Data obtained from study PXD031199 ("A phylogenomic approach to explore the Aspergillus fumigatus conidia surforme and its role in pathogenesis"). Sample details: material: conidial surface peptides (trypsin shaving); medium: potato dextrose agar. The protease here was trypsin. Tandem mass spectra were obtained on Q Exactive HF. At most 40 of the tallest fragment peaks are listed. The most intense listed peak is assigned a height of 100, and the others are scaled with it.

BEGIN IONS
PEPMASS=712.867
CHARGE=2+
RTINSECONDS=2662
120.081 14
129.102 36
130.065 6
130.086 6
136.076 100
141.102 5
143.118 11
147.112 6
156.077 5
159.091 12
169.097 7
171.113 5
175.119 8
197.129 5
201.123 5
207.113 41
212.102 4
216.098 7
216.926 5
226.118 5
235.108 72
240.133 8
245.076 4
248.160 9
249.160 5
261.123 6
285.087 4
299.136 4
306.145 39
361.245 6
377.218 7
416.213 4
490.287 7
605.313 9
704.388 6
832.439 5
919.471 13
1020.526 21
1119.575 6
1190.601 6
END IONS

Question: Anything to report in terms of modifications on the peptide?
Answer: The answer is no.

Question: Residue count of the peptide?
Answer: The peptide has 13 residues.

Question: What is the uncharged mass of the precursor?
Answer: First m/z − 1.00728, then × 2: 1423.719 Da.

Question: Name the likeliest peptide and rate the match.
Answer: YAAVTSQVDELTK
P(correct): 99%

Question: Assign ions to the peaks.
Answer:
y1 147.112
y2 248.160
y3 361.245
y4 490.287
y5 605.313
y6 704.388
y7 832.439
y8 919.471
y9 1020.526
b2 235.108
b3 306.145
y1-H2O 129.102
y1-NH3 130.086
a2 207.113
int AV-CO 143.118
int AV 171.113
int VT 201.123
int SQ 216.098
int DE 245.076
int VTSQ 416.213
imm(Y) 136.076